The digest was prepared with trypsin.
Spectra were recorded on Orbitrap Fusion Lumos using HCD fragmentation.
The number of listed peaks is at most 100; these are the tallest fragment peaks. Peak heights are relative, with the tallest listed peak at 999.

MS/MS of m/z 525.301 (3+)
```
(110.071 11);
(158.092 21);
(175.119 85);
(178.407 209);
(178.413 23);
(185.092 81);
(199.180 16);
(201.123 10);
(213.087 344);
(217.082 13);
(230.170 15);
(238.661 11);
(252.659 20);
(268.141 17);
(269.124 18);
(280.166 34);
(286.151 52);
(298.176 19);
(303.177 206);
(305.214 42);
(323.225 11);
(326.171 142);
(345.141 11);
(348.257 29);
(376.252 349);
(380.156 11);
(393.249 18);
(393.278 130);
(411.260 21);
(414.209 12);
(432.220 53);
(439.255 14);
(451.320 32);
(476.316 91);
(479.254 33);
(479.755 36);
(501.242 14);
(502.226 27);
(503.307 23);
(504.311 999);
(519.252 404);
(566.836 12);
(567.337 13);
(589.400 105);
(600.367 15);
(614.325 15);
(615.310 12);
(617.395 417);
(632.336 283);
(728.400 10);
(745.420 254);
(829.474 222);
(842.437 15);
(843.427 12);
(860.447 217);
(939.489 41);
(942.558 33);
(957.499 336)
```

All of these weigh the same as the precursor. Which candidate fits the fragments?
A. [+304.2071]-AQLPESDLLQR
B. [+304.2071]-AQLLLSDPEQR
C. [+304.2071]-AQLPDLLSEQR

C, [+304.2071]-AQLPDLLSEQR.

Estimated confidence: firm
Annotated peaks:
| m/z | ion |
|---|---|
| 158.092 | y1-NH3 |
| 175.119 | y1 |
| 185.092 | int. PD-CO |
| 201.123 | int. LS |
| 213.087 | int. PD |
| 217.082 | int. SE |
| 286.151 | y2-NH3 |
| 303.177 | y2 |
| 305.214 | tag ion |
| 326.171 | int. LPD |
| 345.141 | int. SEQ |
| 348.257 | a1 |
| 376.252 | b1 |
| 414.209 | y3-H2O |
| 432.220 | y3 |
| 439.255 | int. LPDL |
| 476.316 | a2 |
| 479.254 | y8(2+) |
| 479.755 | y8(2+)+i |
| 501.242 | y4-H2O |
| 502.226 | y4-NH3 |
| 504.311 | b2 |
| 519.252 | y4 |
| 589.400 | a3 |
| 600.367 | b3-NH3 |
| 614.325 | y5-H2O |
| 615.310 | y5-NH3 |
| 617.395 | b3 |
| 632.336 | y5 |
| 728.400 | y6-NH3 |
| 745.420 | y6 |
| 829.474 | b5 |
| 842.437 | y7-H2O |
| 843.427 | y7-NH3 |
| 860.447 | y7 |
| 939.489 | y8-H2O |
| 942.558 | b6 |
| 957.499 | y8 |